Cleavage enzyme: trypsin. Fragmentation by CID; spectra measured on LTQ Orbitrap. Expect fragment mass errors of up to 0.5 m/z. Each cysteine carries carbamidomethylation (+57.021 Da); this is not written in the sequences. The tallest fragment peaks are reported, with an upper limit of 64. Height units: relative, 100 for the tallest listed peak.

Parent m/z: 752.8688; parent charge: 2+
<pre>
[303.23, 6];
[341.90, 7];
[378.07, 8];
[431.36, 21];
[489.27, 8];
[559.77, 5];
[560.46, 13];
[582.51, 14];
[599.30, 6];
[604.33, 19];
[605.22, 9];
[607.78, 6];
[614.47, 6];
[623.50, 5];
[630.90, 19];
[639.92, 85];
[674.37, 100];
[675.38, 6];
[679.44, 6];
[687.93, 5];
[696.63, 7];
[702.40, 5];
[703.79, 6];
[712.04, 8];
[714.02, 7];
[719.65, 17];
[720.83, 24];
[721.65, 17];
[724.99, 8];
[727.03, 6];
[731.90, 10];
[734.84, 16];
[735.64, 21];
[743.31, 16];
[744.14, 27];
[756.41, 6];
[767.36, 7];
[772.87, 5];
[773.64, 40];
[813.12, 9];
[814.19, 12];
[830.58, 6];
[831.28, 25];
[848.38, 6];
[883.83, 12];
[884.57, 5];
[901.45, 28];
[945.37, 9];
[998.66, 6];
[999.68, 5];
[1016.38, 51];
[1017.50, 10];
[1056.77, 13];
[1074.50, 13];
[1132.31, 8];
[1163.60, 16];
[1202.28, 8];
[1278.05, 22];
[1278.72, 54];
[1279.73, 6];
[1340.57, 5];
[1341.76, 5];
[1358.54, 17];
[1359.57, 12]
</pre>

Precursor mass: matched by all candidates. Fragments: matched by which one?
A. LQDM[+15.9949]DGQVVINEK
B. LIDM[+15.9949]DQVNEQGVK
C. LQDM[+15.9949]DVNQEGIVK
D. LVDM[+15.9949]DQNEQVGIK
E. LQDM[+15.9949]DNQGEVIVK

B fits best. b and y ions with a match: 2 for A, 21 for B, 2 for C, 2 for D and 3 for E.

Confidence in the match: 0.99
Assignments:
303.23 → y3+
431.36 → y4+
560.46 → y5+
674.37 → y6+
773.64 → y7+
901.45 → y8+
1016.38 → y9+
1163.60 → y10+
582.51 → y10++
1278.72 → y11+
639.92 → y11++
696.63 → y12++
489.27 → b4+
604.33 → b5+
831.28 → b7+
945.37 → b8+
1074.50 → b9+
1358.54 → b12+
756.41 → y7-NH3+
884.57 → y8-NH3+
998.66 → y9-H2O+
1340.57 → b12-H2O+
744.14 → prec-H2O++
605.22 → b5+ isotope
675.38 → y6+ isotope
1017.50 → y9+ isotope
1279.73 → y11+ isotope
1359.57 → b12+ isotope